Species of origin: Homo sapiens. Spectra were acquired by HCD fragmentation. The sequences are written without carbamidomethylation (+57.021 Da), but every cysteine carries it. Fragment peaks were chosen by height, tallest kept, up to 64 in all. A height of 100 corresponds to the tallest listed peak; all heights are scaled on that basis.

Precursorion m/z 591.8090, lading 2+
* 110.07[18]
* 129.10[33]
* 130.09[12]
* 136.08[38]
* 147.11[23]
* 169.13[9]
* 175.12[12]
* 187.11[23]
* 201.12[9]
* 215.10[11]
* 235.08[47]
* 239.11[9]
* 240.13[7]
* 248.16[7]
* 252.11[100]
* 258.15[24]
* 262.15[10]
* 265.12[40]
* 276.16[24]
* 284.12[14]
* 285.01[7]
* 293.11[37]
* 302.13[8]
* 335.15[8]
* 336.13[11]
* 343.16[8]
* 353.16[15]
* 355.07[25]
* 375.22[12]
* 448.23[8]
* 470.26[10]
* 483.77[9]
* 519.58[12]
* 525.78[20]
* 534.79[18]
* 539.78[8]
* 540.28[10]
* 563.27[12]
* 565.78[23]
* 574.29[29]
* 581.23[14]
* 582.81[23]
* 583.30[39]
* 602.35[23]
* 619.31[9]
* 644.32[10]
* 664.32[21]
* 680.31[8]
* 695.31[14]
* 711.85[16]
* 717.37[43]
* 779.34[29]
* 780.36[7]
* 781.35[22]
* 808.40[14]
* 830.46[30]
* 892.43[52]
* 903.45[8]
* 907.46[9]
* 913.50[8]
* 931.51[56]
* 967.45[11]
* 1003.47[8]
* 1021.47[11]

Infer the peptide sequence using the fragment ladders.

The precursor appears at m/z 591.8090 with charge 2+; its neutral mass is 1181.603 Da.

y series from the C-terminal end, starting value H2O + H+ (19.018):
y1 147.11: +128.09 = K
y2 276.16: +129.05 = E
y3 375.22: +99.06 = V
y5 602.35: +227.13 = possibly A + R, or L/I + N, or Q + V
y6 717.37: +115.02 = perhaps D
y7 830.46: +113.09 = L/I
y8 931.51: +101.05 = T
Difference between MH+ and the last y ion: 251.10 = possibly H + N

Take a proton (1.007) as the start and read the b series from the N-terminus:
b2 252.11: +251.10 = possibly H + N
b3 353.16: +101.05 = T
b? 695.31: +342.15 = an unassigned stretch
b? 808.40: +113.09 = L/I
b? 907.46: +99.06 = V
From the final b ion to the whole peptide (MH+ minus water): 257.14 = possibly E + K, or R + T

Joining the ladders at b 695.31 and y 602.35: 114.04 = N

The steps fix [251.10]TL[115.02]NLVEK, where a mass stands for residues that they leave open. Mass does not tell L from I, so L stands for either.

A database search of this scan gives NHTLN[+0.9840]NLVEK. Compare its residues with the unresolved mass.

Gap 251.10 -> NH (251.102)
Gap 115.02 -> N[+0.9840] (115.027)
The peptide's calculated mass is 1181.604 Da.

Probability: 90%
Also possible: NHTLNN[+0.9840]LVEK (10%)
Identified fragments, assuming the first:
110.07 → immonium H
129.10 → y1-H2O
130.09 → y1-NH3
147.11 → y1
235.08 → b2-NH3
239.11 → int. HT
252.11 → b2
258.15 → y2-H2O
276.16 → y2
335.15 → b3-H2O
336.13 → b3-NH3
343.16 → int. LN[+0.9840]N
353.16 → b3
375.22 → y3
448.23 → b4-H2O
525.78 → y9-H2O²⁺
534.79 → y9²⁺
582.81 → precursor-H2O²⁺
583.30 → precursor-NH3²⁺
602.35 → y5
695.31 → b6
717.37 → y6
808.40 → b7
830.46 → y7
907.46 → b8
913.50 → y8-H2O
931.51 → y8